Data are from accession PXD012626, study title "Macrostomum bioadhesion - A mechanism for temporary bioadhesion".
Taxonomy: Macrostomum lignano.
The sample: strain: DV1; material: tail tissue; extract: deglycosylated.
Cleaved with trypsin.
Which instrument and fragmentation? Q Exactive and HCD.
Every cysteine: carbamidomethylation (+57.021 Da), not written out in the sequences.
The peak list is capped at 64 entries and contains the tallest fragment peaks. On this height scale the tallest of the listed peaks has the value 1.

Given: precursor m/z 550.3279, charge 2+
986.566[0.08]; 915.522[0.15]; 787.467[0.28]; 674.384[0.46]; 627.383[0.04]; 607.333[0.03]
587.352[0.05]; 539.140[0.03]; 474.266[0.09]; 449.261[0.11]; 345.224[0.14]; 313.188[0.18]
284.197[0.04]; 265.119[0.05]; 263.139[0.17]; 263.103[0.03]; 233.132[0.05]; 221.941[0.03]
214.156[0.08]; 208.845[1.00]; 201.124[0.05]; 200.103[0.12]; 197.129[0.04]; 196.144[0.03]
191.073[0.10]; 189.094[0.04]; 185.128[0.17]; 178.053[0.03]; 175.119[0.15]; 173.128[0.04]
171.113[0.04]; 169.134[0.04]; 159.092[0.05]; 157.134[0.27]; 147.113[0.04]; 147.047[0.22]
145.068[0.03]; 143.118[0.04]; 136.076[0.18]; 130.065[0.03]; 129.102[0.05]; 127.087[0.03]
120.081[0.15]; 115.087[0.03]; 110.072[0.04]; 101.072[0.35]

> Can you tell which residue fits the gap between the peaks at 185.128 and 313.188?
The match is glutamine (Q): gap 128.060, residue mass 128.059.

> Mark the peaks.
immonium Q 101.072, a2 157.134, y1 175.119, b2 185.128, b3 313.188, y3 345.224, y8-H2O++ 449.261, y4 474.266, y5 587.352, y6 674.384, y7 787.467, y8 915.522, y9 986.566

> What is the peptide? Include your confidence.
LAQLSLEGLR (firm)